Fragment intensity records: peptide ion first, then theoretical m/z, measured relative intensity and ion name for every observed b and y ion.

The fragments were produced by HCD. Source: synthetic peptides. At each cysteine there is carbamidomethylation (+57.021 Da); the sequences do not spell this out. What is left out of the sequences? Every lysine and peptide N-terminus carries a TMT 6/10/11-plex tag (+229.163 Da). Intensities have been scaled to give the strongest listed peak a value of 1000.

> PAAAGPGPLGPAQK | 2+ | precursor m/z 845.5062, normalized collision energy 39
469.297 | 1000 (b3)
398.260 | 730 (b2)
540.334 | 670 (b4)
729.446 | 670 (y5)
597.356 | 640 (b5)
672.424 | 530 (y4)
376.276 | 420 (y1)
751.430 | 330 (b7)
504.334 | 280 (y2)
939.582 | 240 (y7)
1093.657 | 210 (y9)
1150.678 | 170 (y10)
470.295 | 140 (y7++)
961.567 | 140 (b9)
1018.588 | 140 (b10)
996.604 | 110 (y8)
1221.715 | 80 (y11)
547.332 | 60 (y9++)
842.530 | 50 (y6)
575.371 | 40 (y3)
694.409 | 40 (b6)
327.223 | 30 (b1)
1186.678 | 30 (b12)
1292.752 | 30 (y12)
1314.737 | 30 (b13)
498.806 | 20 (y8++)
848.483 | 20 (b8)
1115.641 | 20 (b11)
575.843 | 10 (y10++)

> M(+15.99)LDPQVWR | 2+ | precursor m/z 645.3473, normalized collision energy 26
685.378 | 1000 (y5)
605.317 | 580 (b3)
175.119 | 60 (y1)
913.489 | 30 (y7)
929.496 | 30 (b6)
377.206 | 20 (b1)
830.428 | 20 (b5)
1115.576 | 20 (b7)
800.405 | 10 (y6)

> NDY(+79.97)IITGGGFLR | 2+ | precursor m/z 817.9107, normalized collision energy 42
459.240 | 1000 (b2)
175.119 | 960 (y1)
702.270 | 450 (b3)
344.213 | 400 (b1)
815.354 | 360 (b4)
707.383 | 320 (y7)
606.336 | 260 (y6)
820.468 | 190 (y8)
288.203 | 150 (y2)
928.438 | 150 (b5)
549.314 | 130 (y5)
1176.581 | 130 (y10)
492.293 | 100 (y4)
933.552 | 90 (y9)
1200.550 | 70 (b9)
435.271 | 60 (y3)
1291.608 | 40 (y11)
1143.528 | 30 (b8)
1029.486 | 20 (b6)
1347.618 | 20 (b10)
1086.507 | 10 (b7)

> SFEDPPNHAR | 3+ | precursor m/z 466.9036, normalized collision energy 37
594.311 | 1000 (y5)
708.340 | 890 (b4)
593.313 | 270 (b3)
346.185 | 240 (y6++)
464.271 | 240 (b2)
297.659 | 230 (y5++)
497.258 | 230 (y4)
317.202 | 140 (b1)
577.277 | 130 (b8++)
691.363 | 130 (y6)
175.119 | 120 (y1)
383.215 | 120 (y3)
246.156 | 60 (y2)
192.111 | 20 (y3++)
249.133 | 20 (y4++)
805.393 | 20 (b5)

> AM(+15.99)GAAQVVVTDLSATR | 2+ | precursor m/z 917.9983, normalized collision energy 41
547.320 | 1000 (y5)
301.207 | 430 (b1)
175.119 | 390 (y1)
775.397 | 150 (b6)
1387.754 | 140 (y14)
662.347 | 110 (y6)
961.531 | 110 (y9)
874.465 | 100 (b7)
434.236 | 90 (y4)
862.463 | 90 (y8)
276.167 | 80 (y2)
576.301 | 80 (b4)
763.394 | 80 (y7)
1060.600 | 80 (y10)
1259.695 | 80 (y12)
347.204 | 70 (y3)
647.338 | 60 (b5)
1188.658 | 50 (y11)
1330.733 | 50 (y13)
973.534 | 40 (b8)
448.243 | 30 (b2)
481.269 | 10 (y9++)